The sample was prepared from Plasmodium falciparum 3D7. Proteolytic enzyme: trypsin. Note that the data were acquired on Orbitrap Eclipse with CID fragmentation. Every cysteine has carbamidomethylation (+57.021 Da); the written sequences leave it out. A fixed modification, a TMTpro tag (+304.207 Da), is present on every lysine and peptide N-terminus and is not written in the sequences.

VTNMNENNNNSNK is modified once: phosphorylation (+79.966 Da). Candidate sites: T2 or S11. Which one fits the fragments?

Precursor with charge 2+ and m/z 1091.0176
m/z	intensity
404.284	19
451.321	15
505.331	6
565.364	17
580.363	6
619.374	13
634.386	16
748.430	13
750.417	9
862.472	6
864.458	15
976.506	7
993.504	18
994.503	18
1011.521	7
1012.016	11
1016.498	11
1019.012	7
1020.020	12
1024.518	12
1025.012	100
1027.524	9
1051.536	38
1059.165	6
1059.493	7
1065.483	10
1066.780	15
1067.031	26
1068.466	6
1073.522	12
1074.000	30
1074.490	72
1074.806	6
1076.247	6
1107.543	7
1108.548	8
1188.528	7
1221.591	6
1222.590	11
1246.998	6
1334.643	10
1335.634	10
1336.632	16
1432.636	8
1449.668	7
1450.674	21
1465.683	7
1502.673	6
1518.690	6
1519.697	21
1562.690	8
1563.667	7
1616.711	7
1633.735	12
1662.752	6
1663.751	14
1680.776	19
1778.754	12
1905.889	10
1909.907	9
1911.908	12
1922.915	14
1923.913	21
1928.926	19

The signal assigned to b5 at 864.458, b6 at 993.504 and y6 at 1074.490 is compatible with S11 and not with T2. site: S11 | peptide: VTNMNENNNNS[+79.9663]NK.

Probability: 99%
Peak assignments:
b1: 404.284
y1: 451.321
b2: 505.331
y2: 565.364
b3: 619.374
y3-H3PO4: 634.386
y4-H3PO4: 748.430
b4: 750.417
y5-H3PO4: 862.472
b5: 864.458
y6-H3PO4: 976.506
b6: 993.504
b6 iso1: 994.503
y6: 1074.490
b7: 1107.543
b7 iso1: 1108.548
y7: 1188.528
b8: 1221.591
b9: 1335.634
b9 iso1: 1336.632
b10-NH3: 1432.636
b10: 1449.668
b11-H3PO4: 1518.690